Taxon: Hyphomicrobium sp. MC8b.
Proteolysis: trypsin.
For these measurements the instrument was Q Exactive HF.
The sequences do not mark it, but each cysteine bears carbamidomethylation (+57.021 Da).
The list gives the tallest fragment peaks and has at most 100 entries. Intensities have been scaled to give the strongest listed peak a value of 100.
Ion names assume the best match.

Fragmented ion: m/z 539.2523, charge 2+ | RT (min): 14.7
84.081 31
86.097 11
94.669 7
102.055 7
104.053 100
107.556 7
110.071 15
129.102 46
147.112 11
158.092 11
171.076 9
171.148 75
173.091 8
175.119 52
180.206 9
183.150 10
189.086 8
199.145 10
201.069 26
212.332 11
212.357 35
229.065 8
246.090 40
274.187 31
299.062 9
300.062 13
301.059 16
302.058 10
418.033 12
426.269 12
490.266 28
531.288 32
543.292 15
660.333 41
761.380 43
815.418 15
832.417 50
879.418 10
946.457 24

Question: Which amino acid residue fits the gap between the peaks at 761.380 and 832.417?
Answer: Observed 71.037, residue mass 71.037, matched to alanine (A).

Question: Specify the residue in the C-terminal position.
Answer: That is arginine (R).

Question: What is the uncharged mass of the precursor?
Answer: 1076.490 Da [(m/z − 1.00728) × 2].

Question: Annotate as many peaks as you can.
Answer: 102.055 is immonium E, 104.053 is immonium M, 158.092 is y1-NH3+, 173.091 is internal AT, 175.119 is y1+, 229.065 is b2-NH3+, 246.090 is b2+, 274.187 is y2+, 531.288 is y4+, 660.333 is y5+, 761.380 is y6+, 832.417 is y7+, 946.457 is y8+

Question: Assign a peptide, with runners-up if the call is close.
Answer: MNATEQEVR [99%]

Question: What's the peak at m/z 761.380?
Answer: Ion y6+ is the peak at m/z 761.380: the last 6 residues (TEQEVR), charge 1+.

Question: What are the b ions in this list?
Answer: b2.

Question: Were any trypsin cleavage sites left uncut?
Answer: No missed cleavages.

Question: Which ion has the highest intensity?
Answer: That's immonium M at m/z 104.053, in other words the immonium ion of methionine.